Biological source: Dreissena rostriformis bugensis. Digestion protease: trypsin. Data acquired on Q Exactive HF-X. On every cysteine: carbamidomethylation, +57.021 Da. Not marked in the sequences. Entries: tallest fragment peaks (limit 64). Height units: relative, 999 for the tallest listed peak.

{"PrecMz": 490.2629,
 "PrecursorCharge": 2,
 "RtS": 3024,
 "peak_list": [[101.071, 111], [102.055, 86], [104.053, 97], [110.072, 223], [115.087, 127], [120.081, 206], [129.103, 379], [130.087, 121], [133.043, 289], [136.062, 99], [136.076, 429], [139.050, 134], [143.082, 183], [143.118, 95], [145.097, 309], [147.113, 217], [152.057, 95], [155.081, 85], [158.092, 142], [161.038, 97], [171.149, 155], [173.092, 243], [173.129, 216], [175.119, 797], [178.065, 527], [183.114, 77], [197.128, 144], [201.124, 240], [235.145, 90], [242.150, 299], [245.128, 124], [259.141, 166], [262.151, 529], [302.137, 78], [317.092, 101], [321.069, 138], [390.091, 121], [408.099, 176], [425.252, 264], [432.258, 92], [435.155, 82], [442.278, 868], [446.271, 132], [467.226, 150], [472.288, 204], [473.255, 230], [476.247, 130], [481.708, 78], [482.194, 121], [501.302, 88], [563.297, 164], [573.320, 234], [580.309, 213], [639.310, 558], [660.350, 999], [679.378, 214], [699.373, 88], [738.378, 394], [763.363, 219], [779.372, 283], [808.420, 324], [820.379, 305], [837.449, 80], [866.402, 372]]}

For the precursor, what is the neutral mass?
978.511 Da, the result of (m/z minus 1.00728) times 2.

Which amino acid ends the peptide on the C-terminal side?
It is arginine (R).

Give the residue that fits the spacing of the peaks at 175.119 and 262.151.
Taking the difference yields 87.032, in agreement with serine (S), residue mass 87.032.

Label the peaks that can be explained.
175.119 (y1), 262.151 (y2), 476.247 (y4), 639.310 (y5), 738.378 (y6), 837.449 (y7), 143.082 (b2), 242.150 (b3), 158.092 (y1-NH3), 115.087 (a2), 302.137 (int(VDS)), 136.076 (imm. Y)

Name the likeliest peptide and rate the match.
AAVVYVDSR (99%)

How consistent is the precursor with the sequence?
Using the theoretical m/z of 490.2640, one obtains an error of -2.2 ppm.

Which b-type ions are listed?
b2 and b3.

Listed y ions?
y1, y2, y4, y5, y6 and y7.

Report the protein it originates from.
Ketimine reductase mu-crystallin (DPMN_041283, A0A9D4CWM6, Dreissena polymorpha), residues 184 to 192.